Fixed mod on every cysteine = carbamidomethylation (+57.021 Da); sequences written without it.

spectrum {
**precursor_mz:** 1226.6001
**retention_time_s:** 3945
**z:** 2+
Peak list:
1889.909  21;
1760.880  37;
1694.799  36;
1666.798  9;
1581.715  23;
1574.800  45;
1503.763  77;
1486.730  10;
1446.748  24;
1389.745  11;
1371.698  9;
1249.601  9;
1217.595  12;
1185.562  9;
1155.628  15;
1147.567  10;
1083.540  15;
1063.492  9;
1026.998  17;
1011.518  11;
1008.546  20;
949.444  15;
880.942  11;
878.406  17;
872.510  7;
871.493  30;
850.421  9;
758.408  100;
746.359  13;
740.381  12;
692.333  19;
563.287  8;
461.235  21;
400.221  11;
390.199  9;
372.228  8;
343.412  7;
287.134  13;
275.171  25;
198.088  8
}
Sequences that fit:
1) ASGALYEWAGGYAFHLPTVADAGK | 0.99
Modified residues: none | Formula: C114H162N28O33 | Calculated monoisotopic mass: 2451.1859 Da | Cleavages seen: 16 of 23 | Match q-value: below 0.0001 | From protein: Uncharacterized protein (FEAC_09450, A0A0D8FVC6) | Location: 646-669 | Specificity: one end was not made by the enzyme
Assignments:
ion	m/z
b3-18	198.088
y3	275.171
b4	287.134
a5	372.228
y4	390.199
b5	400.221
y5	461.235
b6	563.287
b7	692.333
y8	758.408
y9	871.493
b8	878.406
y17(2+)	880.942
b9	949.444
y10	1008.546
y19(2+)	1026.998
b11	1063.492
y20(2+)	1083.540
y22(2+)	1147.567
y11	1155.628
precursor-18(2+)	1217.595
y13-18	1371.698
y14	1446.748
y15-17	1486.730
y15	1503.763
y16	1574.800
b15	1581.715
a16	1666.798
b16	1694.799
y17	1760.880
y18	1889.909

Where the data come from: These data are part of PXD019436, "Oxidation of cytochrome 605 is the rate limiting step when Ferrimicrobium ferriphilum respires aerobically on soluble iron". Sample: Ferrimicrobium acidiphilum DSM 19497. Sample details: strain: DSM 19497; material: cells. enzyme=trypsin. Acquisition details: instrument Orbitrap Fusion, fragmentation HCD.